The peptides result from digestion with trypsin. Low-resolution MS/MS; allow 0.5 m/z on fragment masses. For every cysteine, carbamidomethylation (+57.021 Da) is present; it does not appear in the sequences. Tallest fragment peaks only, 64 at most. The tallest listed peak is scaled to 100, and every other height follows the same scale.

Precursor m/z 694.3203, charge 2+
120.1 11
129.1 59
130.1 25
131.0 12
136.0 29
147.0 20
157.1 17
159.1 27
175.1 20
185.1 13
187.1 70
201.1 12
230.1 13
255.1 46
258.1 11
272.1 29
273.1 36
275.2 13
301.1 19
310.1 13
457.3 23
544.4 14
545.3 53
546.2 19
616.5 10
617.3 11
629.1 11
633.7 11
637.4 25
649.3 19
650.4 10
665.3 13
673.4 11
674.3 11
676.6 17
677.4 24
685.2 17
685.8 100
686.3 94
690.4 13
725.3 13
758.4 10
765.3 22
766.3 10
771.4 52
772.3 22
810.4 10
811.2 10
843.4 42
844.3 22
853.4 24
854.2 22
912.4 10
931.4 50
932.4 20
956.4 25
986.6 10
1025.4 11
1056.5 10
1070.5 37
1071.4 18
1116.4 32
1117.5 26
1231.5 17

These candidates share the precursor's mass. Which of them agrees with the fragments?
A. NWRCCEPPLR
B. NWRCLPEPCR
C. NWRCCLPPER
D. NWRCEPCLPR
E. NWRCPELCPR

Choice E, NWRCPELCPR. Matches (b and y ions) = 8 for A, 9 for B, 8 for C, 12 for D and 14 for E.

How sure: confident, 99%
Fragment assignments: 685.8: precursor-H2O(2+), 545.3: y4, 771.4: y6, 931.4: y7, 843.4: b6, 273.1: a2, 1116.4: b8, 272.1: y2, 159.1: W immonium, 1117.5: b8 13C, 637.4: y9(2+), 956.4: b7, 457.3: b3, 772.3: y6 13C, 844.3: b6 13C, 175.1: y1, 932.4: y7 13C, 546.2: y4 13C, 301.1: b2, 157.1: y1-H2O, 544.4: y8(2+), 674.3: y5, 617.3: b4